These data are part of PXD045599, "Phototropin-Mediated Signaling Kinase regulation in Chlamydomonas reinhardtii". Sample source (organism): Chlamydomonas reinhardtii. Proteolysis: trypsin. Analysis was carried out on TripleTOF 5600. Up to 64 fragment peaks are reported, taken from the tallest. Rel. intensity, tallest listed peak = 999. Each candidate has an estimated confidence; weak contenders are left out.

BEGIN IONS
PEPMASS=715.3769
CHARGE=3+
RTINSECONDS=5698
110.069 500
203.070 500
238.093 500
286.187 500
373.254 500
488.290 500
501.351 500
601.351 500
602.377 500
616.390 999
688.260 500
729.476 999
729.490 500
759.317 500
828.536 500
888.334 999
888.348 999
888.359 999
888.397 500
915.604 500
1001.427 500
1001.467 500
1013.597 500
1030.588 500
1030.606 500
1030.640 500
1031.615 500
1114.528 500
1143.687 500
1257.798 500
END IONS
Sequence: [+43.0058]-GHYTEGAELIDSVLDVVRK (80%)
Measured neutral mass: 2143.109 Da
Fragment ions:
y6	729.476
b8	888.348
imm(H)	110.069
b2	238.093
y2-NH3	286.187
y4	501.351
b6	688.260
b7	759.317
y7	828.536
b9	1001.427
y9	1030.588
b10	1114.528
y10	1143.687